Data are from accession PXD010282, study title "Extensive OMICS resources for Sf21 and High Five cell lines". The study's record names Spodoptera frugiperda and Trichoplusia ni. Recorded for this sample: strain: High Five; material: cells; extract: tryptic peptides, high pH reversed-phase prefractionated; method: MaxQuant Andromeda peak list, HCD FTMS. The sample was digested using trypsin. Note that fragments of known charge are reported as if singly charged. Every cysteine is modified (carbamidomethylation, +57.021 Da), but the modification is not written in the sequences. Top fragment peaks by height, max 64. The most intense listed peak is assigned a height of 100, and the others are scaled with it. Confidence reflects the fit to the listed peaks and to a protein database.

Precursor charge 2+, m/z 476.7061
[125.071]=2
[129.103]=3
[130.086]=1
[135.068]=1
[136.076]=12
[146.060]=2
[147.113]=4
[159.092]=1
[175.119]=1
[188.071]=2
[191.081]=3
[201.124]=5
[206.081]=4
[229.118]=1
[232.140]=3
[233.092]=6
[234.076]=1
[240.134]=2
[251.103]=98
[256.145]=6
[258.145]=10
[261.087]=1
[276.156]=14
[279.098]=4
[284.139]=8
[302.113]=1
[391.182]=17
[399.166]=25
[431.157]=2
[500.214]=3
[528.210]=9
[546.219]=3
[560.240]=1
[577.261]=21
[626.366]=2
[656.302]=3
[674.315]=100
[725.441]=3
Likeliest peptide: DYPWDEK, confident
Modifications: none | Chemical formula: C44H57N9O15 | Theoretical neutral mass: 951.3974 Da | Explained intensity: 88% | Bonds covered: 5 of 6 | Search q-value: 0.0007
Annotated peaks:
129.103,y1-H2O
130.086,y1-NH3
136.076,immonium Y
147.113,y1
159.092,immonium W
251.103,a2
256.145,internal-PW-CO
258.145,y2-H2O
261.087,b2-H2O
276.156,y2
279.098,b2
284.139,internal-PW
302.113,internal-WD
391.182,y3
399.166,internal-PWD
431.157,internal-WDE
528.210,internal-PWDE
560.240,y4-NH3
577.261,y4
656.302,y5-H2O
674.315,y5